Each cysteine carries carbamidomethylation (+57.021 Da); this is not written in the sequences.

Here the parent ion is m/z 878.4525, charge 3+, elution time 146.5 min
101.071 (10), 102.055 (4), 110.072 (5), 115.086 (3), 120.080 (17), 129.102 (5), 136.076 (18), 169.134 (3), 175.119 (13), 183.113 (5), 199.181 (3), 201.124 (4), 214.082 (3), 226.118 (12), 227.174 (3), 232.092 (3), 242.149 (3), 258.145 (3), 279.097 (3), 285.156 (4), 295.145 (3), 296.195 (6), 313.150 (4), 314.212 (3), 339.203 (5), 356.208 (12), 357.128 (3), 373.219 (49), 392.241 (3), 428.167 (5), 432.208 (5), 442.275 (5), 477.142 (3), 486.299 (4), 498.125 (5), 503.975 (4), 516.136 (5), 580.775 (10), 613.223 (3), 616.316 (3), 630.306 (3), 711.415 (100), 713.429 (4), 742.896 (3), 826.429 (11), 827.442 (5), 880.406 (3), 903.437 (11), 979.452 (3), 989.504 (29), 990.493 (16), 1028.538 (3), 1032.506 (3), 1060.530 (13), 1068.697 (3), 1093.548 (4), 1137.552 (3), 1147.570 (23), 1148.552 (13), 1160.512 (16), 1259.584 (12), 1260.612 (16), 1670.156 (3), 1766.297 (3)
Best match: SGSVTTEQLQEVLLSAYDPQIPTR isolated at M+1
Confidence in the match: very likely
Alternatives: nothing close
Modifications: none | Molecular formula: C114H186N30O41 | Explained intensity: 62% | Backbone bonds with an ion: 11 of 23 | Source protein: Transport and Golgi organization protein 6 homolog (TANGO6, Q9C0B7) | Observed mass: 2632.336 Da (M+1 peak) | Order taken from the database: S1-S3, V4-T5, T6-L9, Q10-L14, P19-Q20, P22-T23
Explained peaks:
101.07  imm Q
102.06  imm E
136.08  imm Y
175.12  y1+
183.11  int VT-H2O
199.18  int LL-CO
201.12  int VT
214.08  b3-H2O+
226.12  int PQ
227.17  int LL
232.09  b3+
242.15  int QL
279.10  int YD
313.15  b4-H2O+
339.20  int PQI
356.21  y6++
373.22  y3+
432.21  b5+
486.30  y4+
711.42  y6+
826.43  y7+
903.44  b9+
989.50  y8+
1060.53  y9+
1147.57  y10+

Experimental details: The sample analysed here came from Homo sapiens. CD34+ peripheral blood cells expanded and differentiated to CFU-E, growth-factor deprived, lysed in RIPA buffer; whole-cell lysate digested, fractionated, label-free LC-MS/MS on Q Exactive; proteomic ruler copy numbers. Sample conditions: strain: primary erythroid progenitor (CFU-E) cells; material: whole cell lysate; clinical group: healthy donor; treatment: unstimulated, growth factor deprived; method: label-free LC-MS/MS, Q Exactive. Digestion: trypsin. How were the ions fragmented? By HCD.